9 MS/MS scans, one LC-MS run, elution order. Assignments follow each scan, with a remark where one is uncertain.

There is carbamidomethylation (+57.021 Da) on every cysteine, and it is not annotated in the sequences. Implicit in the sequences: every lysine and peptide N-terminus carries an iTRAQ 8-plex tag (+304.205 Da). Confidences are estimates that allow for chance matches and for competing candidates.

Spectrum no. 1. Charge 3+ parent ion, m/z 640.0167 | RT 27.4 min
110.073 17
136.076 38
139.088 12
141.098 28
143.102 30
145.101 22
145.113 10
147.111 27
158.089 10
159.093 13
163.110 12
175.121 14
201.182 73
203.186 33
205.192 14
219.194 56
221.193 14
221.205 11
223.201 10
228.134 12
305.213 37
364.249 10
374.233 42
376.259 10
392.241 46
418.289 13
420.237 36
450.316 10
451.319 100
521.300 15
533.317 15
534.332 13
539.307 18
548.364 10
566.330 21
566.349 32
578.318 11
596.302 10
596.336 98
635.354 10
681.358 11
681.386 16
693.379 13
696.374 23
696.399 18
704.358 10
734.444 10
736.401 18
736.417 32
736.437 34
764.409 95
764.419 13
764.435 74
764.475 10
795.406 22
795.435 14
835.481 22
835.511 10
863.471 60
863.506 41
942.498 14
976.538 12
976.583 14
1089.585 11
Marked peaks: 451.319 = y1, 566.349 = y2, 795.406 = y4, 942.498 = y5, 392.241 = b1, 539.307 = b2, 596.336 = b3, 693.379 = b4, 764.419 = b5, 863.506 = b6, 976.583 = b7, 521.300 = b2-18, 578.318 = b3-18, 364.249 = a1, 305.213 = whole tag
Peptide call: SFGPAVIFNN[Deamidated]DK
Posterior probability: 0.90
Competing matches: SFGPAVIFN[Deamidated]NDK (confidence 0.10)
The fragments leave the site open.
Mods: deamidation on N10; Chemical formula: C74[13C]14H136N20[15N]2O25; Intensity explained: 30%

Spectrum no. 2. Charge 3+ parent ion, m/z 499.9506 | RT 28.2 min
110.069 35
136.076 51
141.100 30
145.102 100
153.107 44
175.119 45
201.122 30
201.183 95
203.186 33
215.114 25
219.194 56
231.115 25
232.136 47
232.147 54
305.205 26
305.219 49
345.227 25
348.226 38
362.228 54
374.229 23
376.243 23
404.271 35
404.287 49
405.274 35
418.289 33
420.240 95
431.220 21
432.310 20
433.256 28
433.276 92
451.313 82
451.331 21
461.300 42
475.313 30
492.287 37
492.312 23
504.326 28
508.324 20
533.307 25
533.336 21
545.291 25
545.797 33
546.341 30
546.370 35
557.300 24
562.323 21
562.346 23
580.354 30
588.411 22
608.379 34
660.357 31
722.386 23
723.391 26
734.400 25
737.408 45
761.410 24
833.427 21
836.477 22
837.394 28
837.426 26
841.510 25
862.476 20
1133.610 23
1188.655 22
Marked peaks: 175.119 = y1, 345.227 = y3, 492.287 = y4, 722.386 = y6, 837.426 = y7, 362.228 = b1, 433.276 = b2, 1133.610 = b8-18, 405.274 = a2, 723.391 = y6 iso1
Peptide call: GALLDTEFAVR with an M+2 precursor
Posterior probability: 0.99
Mods: only the fixed ones; Chemical formula: C60[13C]7H110N17[15N]O20; Intensity explained: 17%

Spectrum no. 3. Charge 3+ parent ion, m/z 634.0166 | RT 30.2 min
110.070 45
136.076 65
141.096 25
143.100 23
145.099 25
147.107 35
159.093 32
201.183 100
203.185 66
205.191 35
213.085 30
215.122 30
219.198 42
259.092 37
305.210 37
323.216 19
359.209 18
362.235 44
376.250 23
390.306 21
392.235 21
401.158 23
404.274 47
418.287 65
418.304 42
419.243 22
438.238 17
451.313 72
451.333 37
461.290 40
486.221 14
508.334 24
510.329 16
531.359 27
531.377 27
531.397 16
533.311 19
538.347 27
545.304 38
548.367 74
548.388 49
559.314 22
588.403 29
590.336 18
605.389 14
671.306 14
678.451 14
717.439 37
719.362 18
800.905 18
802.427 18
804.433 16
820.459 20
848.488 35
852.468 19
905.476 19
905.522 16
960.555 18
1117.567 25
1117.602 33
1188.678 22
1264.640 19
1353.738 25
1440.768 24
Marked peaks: 451.313 = y1, 548.367 = y2, 418.304 = b1, 531.377 = b2, 588.403 = b3, 717.439 = b4, 848.488 = b5, 905.522 = b6, 1117.602 = b8, 1264.640 = b9, 390.306 = a1, 305.210 = whole tag
Peptide call: LIGEMGPDFSPK with an M+1 precursor
Posterior probability: 0.99
Mods: only the fixed ones; Chemical formula: C72[13C]14H139N19[15N]2O24S; Intensity explained: 22%

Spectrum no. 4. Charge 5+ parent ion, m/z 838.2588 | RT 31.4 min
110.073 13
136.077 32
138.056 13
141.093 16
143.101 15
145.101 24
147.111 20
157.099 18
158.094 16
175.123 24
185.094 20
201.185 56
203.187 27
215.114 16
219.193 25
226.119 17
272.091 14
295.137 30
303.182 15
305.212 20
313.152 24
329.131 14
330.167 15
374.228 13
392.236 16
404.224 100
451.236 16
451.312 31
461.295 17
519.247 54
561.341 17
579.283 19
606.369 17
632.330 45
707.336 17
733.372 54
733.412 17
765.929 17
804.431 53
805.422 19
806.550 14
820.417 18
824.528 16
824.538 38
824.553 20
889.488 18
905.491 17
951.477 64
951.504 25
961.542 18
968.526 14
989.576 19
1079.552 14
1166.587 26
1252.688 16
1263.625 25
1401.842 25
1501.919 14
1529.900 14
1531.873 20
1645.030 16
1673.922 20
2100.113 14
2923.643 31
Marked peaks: 303.182 = y3, 404.224 = y4, 519.247 = y5, 632.330 = y6, 733.372 = y7, 804.431 = y8, 951.477 = y9, 1079.552 = y10, 1166.587 = y11, 1263.625 = y12, 392.236 = b1, 824.538 = b2, 461.295 = b3^2, 765.929 = b8^2, 2923.643 = b20, 158.094 = y1-17, 215.114 = y2-17, 820.417 = y16-18^2, 806.550 = b2-18, 226.119 = int(PQ), 579.283 = int(PPQQQ), 136.077 = imm Y, 305.212 = whole tag
Peptide call: SKPPQQQQLYQPFRPPPSPLPSQFATLDTAGR with an M+1 precursor
Posterior probability: 0.45
Competing matches: SKPPQQQ[Deamidated]QLYQPFRPPPSPLPSQFATLDTAGR (confidence 0.10); SKPPQQQQ[Deamidated]LYQPFRPPPSPLPSQFATLDTAGR (confidence 0.10); SKPPQQ[Deamidated]QQLYQPFRPPPSPLPSQFATLDTAGR (confidence 0.05)

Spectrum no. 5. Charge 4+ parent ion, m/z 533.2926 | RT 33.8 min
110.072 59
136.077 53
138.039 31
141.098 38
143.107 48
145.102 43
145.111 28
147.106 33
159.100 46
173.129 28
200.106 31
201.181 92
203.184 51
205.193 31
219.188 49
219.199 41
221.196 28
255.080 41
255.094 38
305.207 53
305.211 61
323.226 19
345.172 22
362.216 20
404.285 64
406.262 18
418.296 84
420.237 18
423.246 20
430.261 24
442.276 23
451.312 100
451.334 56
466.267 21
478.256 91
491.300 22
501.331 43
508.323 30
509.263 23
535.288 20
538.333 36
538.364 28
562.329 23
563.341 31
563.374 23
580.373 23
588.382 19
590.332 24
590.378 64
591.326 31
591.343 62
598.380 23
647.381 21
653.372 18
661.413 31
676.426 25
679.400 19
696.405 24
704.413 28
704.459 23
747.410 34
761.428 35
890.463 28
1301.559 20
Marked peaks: 451.312 = y1, 598.380 = y2, 418.296 = b1, 590.378 = b3, 661.413 = b4, 580.373 = y2-18, 501.331 = b2-18, 110.072 = imm H, 136.077 = imm Y, 305.211 = whole tag
Peptide call: ITAAQALEHEYFK with an M+1 precursor
Posterior probability: 0.30
Competing matches: ITAAQ[Deamidated]ALEHEYFK (confidence 0.10)
The 1 Da shift has two readings: isotope or deamidation.

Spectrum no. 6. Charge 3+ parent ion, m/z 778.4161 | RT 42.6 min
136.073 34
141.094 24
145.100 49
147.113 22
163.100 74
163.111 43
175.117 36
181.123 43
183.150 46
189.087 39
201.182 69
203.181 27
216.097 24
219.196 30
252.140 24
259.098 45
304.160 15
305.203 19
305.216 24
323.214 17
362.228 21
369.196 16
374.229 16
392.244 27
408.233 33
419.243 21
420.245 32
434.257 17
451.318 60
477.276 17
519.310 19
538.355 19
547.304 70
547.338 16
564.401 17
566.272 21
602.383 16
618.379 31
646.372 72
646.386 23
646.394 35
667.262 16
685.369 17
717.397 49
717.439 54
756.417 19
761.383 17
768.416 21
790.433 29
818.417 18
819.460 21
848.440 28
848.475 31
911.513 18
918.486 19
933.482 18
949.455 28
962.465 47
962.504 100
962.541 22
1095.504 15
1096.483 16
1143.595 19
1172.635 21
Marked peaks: 451.318 = y1, 911.513 = y5, 392.244 = b1, 818.417 = b5, 949.455 = b6, 1096.483 = b7, 136.073 = imm Y
Peptide call: SPEEAMM[Oxidation]ILVPEAYK with an M+1 precursor
Posterior probability: 0.50

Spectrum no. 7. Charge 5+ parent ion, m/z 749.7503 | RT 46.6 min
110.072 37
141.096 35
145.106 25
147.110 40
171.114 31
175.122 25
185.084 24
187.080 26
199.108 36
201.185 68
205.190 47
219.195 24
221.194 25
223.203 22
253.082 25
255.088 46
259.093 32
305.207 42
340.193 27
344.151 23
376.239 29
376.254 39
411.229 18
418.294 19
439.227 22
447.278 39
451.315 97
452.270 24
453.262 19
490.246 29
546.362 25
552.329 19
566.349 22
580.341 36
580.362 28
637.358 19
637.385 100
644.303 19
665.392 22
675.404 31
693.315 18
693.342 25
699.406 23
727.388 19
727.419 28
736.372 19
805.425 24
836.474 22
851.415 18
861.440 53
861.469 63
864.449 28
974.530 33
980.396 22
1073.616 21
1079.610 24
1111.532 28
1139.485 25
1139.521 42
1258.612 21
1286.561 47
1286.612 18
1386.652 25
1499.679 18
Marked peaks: 451.315 = y1, 580.362 = y2, 637.385 = y3, 1079.610 = y7, 580.341 = b2, 727.419 = b3, 490.246 = b5^2, 1139.521 = b6, 1286.612 = b7, 693.342 = b8^2, 980.396 = b14-17^2, 699.406 = a3, 1111.532 = a6, 110.072 = imm H
Peptide call: FQFHDCFVN[Deamidated]GCDGSMLLDDTPTMLGEK with an M+1 precursor
Posterior probability: 0.65
Competing matches: FQFHDCFVNGCDGSMLLDDTPTMLGEK with an M+2 precursor (confidence 0.20)
The 1 Da shift has two readings: isotope or deamidation.

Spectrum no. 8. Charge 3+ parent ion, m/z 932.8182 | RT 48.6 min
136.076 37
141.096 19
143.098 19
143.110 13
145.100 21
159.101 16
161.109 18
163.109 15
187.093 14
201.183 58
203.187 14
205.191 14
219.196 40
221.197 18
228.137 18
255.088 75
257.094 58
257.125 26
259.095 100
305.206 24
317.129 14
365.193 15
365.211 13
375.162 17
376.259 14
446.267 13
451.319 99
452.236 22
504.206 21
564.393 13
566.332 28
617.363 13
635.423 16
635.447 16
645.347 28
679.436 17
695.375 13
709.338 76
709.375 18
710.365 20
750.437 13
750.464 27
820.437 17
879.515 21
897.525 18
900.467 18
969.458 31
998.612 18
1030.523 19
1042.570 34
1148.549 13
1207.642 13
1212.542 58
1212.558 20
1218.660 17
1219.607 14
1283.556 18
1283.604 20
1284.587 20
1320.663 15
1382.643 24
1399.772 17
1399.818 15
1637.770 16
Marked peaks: 451.319 = y1, 679.436 = y3, 750.464 = y4, 879.515 = y5, 1042.570 = y6, 709.338 = b3, 969.458 = b5, 1212.558 = b7, 1283.604 = b8, 1382.643 = b9, 645.347 = b3-64, 1148.549 = b7-64, 504.206 = int(EPYN), 136.076 = imm Y
Peptide call: M[Oxidation]QEPYNEAVQQLYEALDK with an M+3 precursor
Posterior probability: 0.90
Mods: oxidation on M1; Chemical formula: C109[13C]14H193N29[15N]2O40S; Intensity explained: 29%

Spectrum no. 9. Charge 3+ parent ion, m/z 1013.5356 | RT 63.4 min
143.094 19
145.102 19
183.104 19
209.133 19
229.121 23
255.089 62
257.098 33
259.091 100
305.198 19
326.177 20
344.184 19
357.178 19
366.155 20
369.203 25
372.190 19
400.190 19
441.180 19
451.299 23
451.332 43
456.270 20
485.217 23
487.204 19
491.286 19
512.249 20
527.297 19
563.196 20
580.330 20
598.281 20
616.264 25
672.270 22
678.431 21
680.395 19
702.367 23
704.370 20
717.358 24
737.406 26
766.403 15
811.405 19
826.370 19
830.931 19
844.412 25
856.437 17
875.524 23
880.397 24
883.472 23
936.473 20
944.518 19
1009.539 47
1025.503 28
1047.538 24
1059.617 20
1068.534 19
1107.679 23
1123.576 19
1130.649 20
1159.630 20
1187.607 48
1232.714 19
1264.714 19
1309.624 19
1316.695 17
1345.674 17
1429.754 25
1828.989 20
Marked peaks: 680.395 = y4, 1009.539 = y7, 1264.714 = y10, 491.286 = b1
Peptide call: WAELIEENIEEIAALDTIDGGK with an M+1 precursor
Posterior probability: 0.30
Competing matches: PESALGIASNGGHGGTGGAVAAVRMPMLR (confidence 0.20); WAELIEEN[Deamidated]IEEIAALDTIDGGK (confidence 0.10)

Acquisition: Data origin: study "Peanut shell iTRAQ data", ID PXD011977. Species sampled: Arachis hypogaea. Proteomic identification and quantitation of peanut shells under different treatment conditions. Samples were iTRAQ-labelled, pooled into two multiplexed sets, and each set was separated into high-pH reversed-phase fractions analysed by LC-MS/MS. Proteins were digested with trypsin. Spectrometer: TripleTOF 5600.